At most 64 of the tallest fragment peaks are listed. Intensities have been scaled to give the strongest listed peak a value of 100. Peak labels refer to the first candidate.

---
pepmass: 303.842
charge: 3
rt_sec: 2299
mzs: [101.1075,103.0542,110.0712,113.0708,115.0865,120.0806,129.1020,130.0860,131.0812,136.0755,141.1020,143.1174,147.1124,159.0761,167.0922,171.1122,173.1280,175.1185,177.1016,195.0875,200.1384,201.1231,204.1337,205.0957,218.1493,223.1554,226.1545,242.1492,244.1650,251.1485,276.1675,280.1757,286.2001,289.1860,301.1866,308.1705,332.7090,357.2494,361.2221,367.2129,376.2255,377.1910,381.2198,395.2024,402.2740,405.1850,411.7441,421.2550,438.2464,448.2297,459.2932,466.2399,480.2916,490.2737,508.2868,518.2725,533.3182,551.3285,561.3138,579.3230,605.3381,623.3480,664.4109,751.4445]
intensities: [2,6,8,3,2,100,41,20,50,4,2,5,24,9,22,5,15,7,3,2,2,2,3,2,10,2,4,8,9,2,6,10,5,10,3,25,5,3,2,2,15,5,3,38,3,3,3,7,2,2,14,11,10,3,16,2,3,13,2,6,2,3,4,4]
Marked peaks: [(147.1124, "y1"), (244.1650, "y2"), (357.2494, "y3"), (551.3285, "y4"), (276.1675, "y4^2"), (664.4109, "y5"), (332.7090, "y5^2"), (751.4445, "y6"), (376.2255, "y6^2"), (411.7441, "y7^2"), (159.0761, "b2"), (129.1020, "y1-H2O"), (130.0860, "y1-NH3"), (226.1545, "y2-H2O"), (533.3182, "y4-H2O"), (131.0812, "a2"), (377.1910, "int SLH(cam)-H2O"), (395.2024, "int SLH(cam)"), (421.2550, "int LH(cam)L"), (466.2399, "int ASLH(cam)"), (508.2868, "int SLH(cam)L"), (101.1075, "imm(K)"), (110.0712, "imm(H)")]
Interpretation: SASLH(cam)LPK
Assignment confidence: 0.90
Molecular formula: C40H68N12O12 | Calculated mass: 908.5080 Da | Protein: Alpha-1-antitrypsin (SERPINA1, P01009) | Position in protein: 307-314 | Observed mass: 908.504 Da | Residues whose order the peaks leave open: none

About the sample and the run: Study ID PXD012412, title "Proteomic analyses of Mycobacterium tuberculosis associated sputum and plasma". The study covers Mycobacterium tuberculosis and Homo sapiens. Sample details: extract: FASP tryptic digest. Peptides were generated by digestion with trypsin. Run on Q Exactive, fragmented with HCD.